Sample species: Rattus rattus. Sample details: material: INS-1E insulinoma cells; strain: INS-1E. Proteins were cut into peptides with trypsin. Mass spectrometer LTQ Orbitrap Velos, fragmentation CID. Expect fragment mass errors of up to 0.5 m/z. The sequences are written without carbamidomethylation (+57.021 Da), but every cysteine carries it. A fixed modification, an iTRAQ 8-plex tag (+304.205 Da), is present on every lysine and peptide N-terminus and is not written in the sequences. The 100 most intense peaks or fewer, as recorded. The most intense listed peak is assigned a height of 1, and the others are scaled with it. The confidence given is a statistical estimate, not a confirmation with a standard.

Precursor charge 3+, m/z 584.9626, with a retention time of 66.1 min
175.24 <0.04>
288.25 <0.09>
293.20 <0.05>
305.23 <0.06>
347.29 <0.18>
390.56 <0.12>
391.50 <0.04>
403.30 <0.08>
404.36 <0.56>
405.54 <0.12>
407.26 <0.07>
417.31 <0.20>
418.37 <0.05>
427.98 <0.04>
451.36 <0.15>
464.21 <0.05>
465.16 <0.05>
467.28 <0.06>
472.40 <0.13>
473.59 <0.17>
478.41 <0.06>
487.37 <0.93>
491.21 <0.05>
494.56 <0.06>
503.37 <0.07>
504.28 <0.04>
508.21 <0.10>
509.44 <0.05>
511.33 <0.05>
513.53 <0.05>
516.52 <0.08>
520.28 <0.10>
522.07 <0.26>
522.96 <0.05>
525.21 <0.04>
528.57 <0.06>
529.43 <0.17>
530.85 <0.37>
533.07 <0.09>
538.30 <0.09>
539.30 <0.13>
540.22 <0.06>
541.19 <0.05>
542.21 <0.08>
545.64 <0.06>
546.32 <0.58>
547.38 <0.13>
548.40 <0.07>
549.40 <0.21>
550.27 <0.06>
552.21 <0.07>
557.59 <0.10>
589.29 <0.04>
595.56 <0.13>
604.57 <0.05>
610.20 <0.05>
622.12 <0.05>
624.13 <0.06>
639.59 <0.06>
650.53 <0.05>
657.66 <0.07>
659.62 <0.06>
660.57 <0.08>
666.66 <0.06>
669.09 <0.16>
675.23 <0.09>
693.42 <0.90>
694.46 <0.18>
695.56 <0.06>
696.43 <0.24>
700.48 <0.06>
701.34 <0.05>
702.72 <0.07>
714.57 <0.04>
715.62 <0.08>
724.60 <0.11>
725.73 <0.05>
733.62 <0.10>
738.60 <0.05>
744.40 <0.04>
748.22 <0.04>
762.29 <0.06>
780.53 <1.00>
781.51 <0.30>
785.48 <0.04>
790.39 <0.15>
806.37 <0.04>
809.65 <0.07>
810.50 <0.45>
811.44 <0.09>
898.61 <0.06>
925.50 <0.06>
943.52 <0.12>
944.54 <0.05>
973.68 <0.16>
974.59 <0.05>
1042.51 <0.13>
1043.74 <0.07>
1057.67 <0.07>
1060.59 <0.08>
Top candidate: VYENYSFEELR [99%]
Molecular formula: C73[13C]7H117N18[15N]O25
Error: -0.8 ppm
Cleavages seen: 9 of 10
Measured neutral mass: 1751.866 Da
Fragment matches:
- 175.24: y1
- 288.25: y2
- 347.29: y5²⁺
- 404.36: b1
- 405.54: b1 M+1
- 417.31: y3
- 418.37: y3 M+1
- 472.40: y7²⁺
- 487.37: b5²⁺
- 520.28: y8-H2O²⁺
- 529.43: y8²⁺
- 530.85: b6²⁺
- 546.32: y4
- 547.38: y4 M+1
- 549.40: b2-H2O
- 550.27: b2-H2O M+1
- 595.56: b7-H2O²⁺
- 669.09: b8²⁺
- 675.23: y10²⁺
- 693.42: y5
- 694.46: y5 M+1
- 696.43: b3
- 724.60: b9-H2O²⁺
- 733.62: b9²⁺
- 780.53: y6
- 781.51: y6 M+1
- 810.50: b4
- 811.44: b4 M+1
- 943.52: y7
- 944.54: y7 M+1
- 973.68: b5
- 974.59: b5 M+1
- 1060.59: b6